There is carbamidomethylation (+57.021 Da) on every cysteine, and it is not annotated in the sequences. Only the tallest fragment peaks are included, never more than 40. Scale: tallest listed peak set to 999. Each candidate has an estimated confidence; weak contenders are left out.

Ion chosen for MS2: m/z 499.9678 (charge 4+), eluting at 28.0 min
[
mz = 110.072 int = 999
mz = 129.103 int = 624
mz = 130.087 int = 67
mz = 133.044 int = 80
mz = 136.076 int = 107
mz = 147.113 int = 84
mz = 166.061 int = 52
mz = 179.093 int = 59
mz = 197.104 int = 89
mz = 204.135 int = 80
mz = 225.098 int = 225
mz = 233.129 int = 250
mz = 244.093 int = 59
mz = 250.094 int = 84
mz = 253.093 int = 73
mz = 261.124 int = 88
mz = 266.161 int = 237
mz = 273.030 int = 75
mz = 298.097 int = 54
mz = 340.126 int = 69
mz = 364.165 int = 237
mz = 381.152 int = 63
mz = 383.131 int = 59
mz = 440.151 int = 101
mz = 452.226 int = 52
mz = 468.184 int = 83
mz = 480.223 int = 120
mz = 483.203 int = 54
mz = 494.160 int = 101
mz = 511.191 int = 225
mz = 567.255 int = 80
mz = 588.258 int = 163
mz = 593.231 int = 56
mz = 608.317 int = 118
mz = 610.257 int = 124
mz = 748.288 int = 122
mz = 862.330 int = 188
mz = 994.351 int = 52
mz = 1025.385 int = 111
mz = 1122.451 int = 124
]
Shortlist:
1. [+43.0058]-SHDGAVHKPYNCSHCGK, very high, 99%
Modifications: carbamylation on the N-terminus; Formula: C81H121N29O27S2; Mass error: -0.4 ppm; Explained intensity: 83%; Bond coverage: 12 of 16; Observed mass: 1995.842 Da
Peak identities: 110.072 (immonium H); 129.103 (y1-H2O); 130.087 (y1-NH3); 133.044 (immonium C(cam)); 136.076 (immonium Y); 147.113 (y1); 197.104 (SH-CO internal); 204.135 (y2); 225.098 (SH internal); 233.129 (PY-CO internal); 244.093 (DGA internal); 250.094 (b2-H2O); 253.093 (HD internal); 261.124 (PY internal); 266.161 (HK internal); 298.097 (HC internal); 364.165 (y3); 381.152 (HDGA internal); 383.131 (b3); 440.151 (b4); 511.191 (b5); 588.258 (y5); 610.257 (b6); 748.288 (y6); 862.330 (y7); 1025.385 (y8); 1122.451 (y9)

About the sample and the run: The specimen is from Homo sapiens. Sample conditions: strain: HEK293T; material: cells; method: Q Exactive, data-dependent MS/MS. The proteins underwent trypsin digestion. Fragmented by HCD.